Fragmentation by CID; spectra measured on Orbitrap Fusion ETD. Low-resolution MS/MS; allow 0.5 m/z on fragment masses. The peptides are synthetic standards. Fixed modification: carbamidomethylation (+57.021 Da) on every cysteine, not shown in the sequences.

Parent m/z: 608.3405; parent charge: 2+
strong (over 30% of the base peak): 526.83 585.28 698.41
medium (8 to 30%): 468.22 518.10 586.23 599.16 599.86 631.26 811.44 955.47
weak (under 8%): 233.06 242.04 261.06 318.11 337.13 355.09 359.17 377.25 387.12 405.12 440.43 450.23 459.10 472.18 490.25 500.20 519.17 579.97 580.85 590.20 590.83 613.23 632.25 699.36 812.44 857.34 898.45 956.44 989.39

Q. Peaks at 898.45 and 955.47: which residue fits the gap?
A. Spacing 57.02 -> glycine (G), residue mass 57.02.

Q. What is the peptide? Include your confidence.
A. YPGSLIPEALR, secure, 99%

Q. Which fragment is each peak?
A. 359.17 y3, 585.28 y5, 698.41 y6, 811.44 y7, 898.45 y8, 955.47 y9, 526.83 y10(2+), 261.06 b2, 318.11 b3, 405.12 b4, 518.10 b5, 631.26 b6, 857.34 b8, 387.12 b4-H2O, 500.20 b5-H2O, 613.23 b6-H2O, 233.06 a2, 377.25 a4, 490.25 a5, 599.16 prec-H2O(2+), 519.17 b5 M+1, 586.23 y5 M+1, 632.25 b6 M+1, 699.36 y6 M+1, 812.44 y7 M+1, 956.44 y9 M+1

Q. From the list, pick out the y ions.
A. y3, y5, y6, y7, y8, y9 and y10.

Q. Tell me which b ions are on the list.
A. b2, b3, b4, b5, b6 and b8.

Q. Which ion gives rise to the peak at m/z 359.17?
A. mz=359.17; ion=y3; description=the last 3 residues (ALR), charge 1+